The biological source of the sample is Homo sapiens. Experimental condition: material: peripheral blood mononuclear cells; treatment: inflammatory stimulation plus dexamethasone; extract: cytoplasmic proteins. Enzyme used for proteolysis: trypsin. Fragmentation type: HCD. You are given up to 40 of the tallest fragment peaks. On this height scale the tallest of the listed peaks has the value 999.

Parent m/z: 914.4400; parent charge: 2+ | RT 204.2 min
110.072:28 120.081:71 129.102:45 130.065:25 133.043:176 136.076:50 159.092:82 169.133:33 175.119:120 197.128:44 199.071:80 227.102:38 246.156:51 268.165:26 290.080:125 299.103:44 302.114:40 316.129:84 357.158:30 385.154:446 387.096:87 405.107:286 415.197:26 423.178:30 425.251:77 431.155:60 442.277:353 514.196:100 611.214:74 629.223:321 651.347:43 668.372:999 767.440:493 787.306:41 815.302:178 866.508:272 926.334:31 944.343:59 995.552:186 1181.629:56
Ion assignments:
* 668.372 = y6+
* 767.440 = y7+
* 385.154 = b3-NH3+
* 442.277 = y4+
* 629.223 = b5-NH3+
* 405.107 = int C(cam)ED
* 866.508 = y8+
* 995.552 = y9+
* 815.302 = b6-NH3+
* 133.043 = Imm-C(cam)
* 290.080 = int C(cam)E
* 175.119 = y1+
* 514.196 = b4-NH3+
* 387.096 = int C(cam)ED-H2O
* 316.129 = int WE
* 159.092 = Imm-W
* 425.251 = y4-NH3+
* 431.155 = int EDW
* 944.343 = b7-NH3+
* 1181.629 = y10+
* 246.156 = y2+
* 197.128 = int VP
* 651.347 = y6-NH3+
* 302.114 = int DW
* 227.102 = int PE
* 169.133 = int VP-CO
* 415.197 = int WEV
* 268.165 = int PVA
Best candidate: QLC(cam)EDWEVVPEPVAR via the M+1 peak (fairly high)
Elemental formula: C80H123N21O26S
Calculated mass: 1825.8669 Da
Bond coverage: 8 of 14
Protein match: Deoxycytidine kinase (DCK, P27707)
Residues: 43-57
Taxon: Homo sapiens
Residues the ladder does not order: Q1-D5, P10-E11, P12-V13